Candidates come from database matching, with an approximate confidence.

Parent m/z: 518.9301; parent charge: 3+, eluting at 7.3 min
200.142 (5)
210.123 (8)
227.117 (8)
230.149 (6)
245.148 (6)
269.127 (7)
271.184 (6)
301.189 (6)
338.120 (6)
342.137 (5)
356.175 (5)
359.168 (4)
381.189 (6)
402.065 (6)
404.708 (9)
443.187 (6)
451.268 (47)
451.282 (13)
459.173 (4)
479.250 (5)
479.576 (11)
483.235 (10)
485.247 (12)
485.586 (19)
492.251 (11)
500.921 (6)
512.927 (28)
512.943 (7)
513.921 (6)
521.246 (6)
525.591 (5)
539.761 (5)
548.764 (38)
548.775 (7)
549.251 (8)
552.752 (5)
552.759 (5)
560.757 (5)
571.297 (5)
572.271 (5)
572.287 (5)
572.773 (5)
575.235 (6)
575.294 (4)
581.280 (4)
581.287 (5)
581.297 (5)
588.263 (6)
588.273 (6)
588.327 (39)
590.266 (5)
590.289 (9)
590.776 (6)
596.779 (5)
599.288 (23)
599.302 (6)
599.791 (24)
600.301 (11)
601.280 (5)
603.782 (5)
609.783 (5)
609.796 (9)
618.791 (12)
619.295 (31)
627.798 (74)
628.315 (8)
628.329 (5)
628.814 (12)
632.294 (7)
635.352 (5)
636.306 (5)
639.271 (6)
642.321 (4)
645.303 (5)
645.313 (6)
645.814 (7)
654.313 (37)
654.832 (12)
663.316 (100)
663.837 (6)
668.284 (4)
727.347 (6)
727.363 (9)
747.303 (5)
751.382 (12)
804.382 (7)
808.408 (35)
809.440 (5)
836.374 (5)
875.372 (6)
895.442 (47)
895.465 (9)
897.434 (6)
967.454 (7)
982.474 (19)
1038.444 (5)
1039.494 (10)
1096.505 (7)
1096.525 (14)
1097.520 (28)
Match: TKAGTGGSSGYHYLR
Assignment confidence: 99%
Chemical formula: C67H103N21O22
Theoretical neutral mass: 1553.7587 Da
Mass error: +6.3 ppm
Explained intensity: 59%
Cleavages seen: 12 of 14
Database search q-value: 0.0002
Source protein: Tryptophan 2,3-dioxygenase (Tdo2, P48776)
Position in protein: 338-352
Organism: Mus musculus
Explained peaks: 230.149 is b2, 301.189 is b3, 404.708 is y6^2+, 451.268 is y3, 483.235 is y8-17^2+, 485.247 is y14^3+, 485.586 is y14^3+ isotope, 512.927 is parent-18^3+, 539.761 is y10-18^2+, 548.764 is y10^2+, 552.759 is b12^2+, 571.297 is y4-17, 588.327 is y4, 590.289 is y11-18^2+, 590.776 is y11-17^2+, 599.288 is y11^2+, 599.791 is y11^2+ isotope, 618.791 is y12-18^2+, 627.798 is y12^2+, 642.321 is b8-18, 654.313 is y13-18^2+, 663.316 is y13^2+, 727.363 is y14^2+, 751.382 is y5, 804.382 is b10, 808.408 is y6, 895.442 is y7, 967.454 is b11, 982.474 is y8, 1039.494 is y9, 1096.525 is y10

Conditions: The sample derives from Mus musculus. Digestion enzyme: none used. Spectra from timsTOF HT.